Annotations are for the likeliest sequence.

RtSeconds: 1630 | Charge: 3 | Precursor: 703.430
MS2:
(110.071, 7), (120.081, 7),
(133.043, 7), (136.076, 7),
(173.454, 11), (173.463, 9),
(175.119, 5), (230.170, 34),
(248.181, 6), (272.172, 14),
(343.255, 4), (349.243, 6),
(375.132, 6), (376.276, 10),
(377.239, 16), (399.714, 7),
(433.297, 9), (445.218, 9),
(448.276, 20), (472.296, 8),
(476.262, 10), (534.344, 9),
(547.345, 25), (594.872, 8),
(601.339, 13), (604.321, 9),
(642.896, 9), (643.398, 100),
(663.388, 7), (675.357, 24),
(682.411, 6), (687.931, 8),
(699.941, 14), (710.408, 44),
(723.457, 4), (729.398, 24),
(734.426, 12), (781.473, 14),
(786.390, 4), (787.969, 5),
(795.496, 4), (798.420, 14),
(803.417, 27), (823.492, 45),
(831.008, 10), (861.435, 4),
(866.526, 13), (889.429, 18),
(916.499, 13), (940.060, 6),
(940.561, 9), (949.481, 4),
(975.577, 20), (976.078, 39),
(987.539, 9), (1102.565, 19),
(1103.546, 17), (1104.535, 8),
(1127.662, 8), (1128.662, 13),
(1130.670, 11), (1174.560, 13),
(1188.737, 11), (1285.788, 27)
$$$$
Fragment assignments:
376.276 → y1 +K[TMT6plex]
433.297 → y2 +G
534.344 → y3 +T
663.388 → y4 +E
734.426 → y5 +A
1188.737 → y7 +PK[TMT6plex]
594.872 → y7++
1285.788 → y8 +P
643.398 → y8++
699.941 → y9++ +L
781.473 → y10++ +Y
831.008 → y11++ +V
866.526 → y12++ +A
377.239 → b1 +[TMT6plex]-F
448.276 → b2 +A
547.345 → b3 +V
710.408 → b4 +Y
823.492 → b5 +L
687.931 → b8++ +PPK[TMT6plex]
723.457 → b9++ +A
787.969 → b10++ +E
349.243 → a1
682.411 → a4
795.496 → a5
120.081 → imm(F)
136.076 → imm(Y)
230.170 → tag ion
Peptide: [TMT6plex]-FAVYLPPK[TMT6plex]AETGK[TMT6plex] (firm, 99%)
PTMs: a TMT 6/10/11-plex tag on the N-terminus, a TMT 6/10/11-plex tag on K8 and a TMT 6/10/11-plex tag on K13
Chemical formula: C92[13C]12H165N18[15N]3O24
Neutral mass: 2107.268 Da
Order not fixed by the main ion series: P7-K8

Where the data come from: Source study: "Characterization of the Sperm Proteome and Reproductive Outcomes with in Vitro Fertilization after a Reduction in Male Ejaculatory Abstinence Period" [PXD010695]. The sample derives from Homo sapiens. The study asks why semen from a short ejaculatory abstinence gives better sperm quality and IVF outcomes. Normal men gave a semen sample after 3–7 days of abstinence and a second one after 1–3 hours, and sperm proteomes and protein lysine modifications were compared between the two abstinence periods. Conditions of this sample: material: sperm from semen; clinical group: normal. The proteins underwent trypsin digestion. Note that the data were acquired on Orbitrap Fusion with HCD fragmentation.